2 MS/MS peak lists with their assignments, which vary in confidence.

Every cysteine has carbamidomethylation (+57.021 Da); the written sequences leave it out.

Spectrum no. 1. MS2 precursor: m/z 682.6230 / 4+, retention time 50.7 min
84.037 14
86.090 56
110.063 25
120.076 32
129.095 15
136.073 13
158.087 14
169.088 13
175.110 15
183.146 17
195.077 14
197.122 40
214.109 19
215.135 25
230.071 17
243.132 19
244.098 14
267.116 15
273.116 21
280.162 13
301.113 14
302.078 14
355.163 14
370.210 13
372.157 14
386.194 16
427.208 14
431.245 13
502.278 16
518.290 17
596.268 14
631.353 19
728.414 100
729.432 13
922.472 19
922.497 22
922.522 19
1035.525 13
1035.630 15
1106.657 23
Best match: ELEINPSIVNVN[+0.9840]GGAIAIGHPIGASGAR (confidence 0.25); or ELEINPSIVNVNGGAIAIGHPIGASGAR at M+1 (confidence 0.05); or ELEIN[+0.9840]PSIVNVNGGAIAIGHPIGASGAR (confidence 0.05); or ELEINPSIVN[+0.9840]VNGGAIAIGHPIGASGAR (confidence 0.05)
Peak assignments for the first candidate: y7 at 631.353, y8 at 728.414, y10 at 922.497, y11^2 at 518.290, b2 at 243.132, y1-NH3 at 158.087, a2 at 215.135, int. GASG at 273.116, int. N[+0.9840]GGA at 301.113

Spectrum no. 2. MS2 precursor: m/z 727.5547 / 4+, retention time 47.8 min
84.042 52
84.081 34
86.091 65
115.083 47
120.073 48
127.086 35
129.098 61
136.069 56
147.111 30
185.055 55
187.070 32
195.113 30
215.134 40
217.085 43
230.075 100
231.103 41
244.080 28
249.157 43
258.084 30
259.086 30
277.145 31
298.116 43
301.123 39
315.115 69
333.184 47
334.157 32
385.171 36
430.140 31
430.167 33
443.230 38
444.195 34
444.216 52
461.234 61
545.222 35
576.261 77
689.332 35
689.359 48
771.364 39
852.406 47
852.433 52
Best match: DNFWQM[+15.9949]GDSGPCGPCSEIYIDQGEK at M+1 (confidence 0.75); or DNFWQ[+0.9840]M[+15.9949]GDSGPCGPCSEIYIDQGEK (confidence 0.05)
Either deamidation, or the instrument picked a heavier isotope.
Peak assignments for the first candidate: y1 at 147.111, y3 at 333.184, y4 at 461.234, y5 at 576.261, y6 at 689.359, y7 at 852.406, b2 at 230.075, y4-H2O at 443.230, y4-NH3 at 444.216, b4-H2O at 545.222, int. GPC at 315.115, Imm-E-H2O at 84.042, Imm-K-NH3 at 84.081

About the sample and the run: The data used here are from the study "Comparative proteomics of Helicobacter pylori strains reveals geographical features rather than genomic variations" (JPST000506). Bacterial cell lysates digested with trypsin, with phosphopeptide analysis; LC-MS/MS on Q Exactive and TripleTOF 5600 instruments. Recorded for this sample: organism: Helicobacter pylori. Peptides were generated by digestion with trypsin.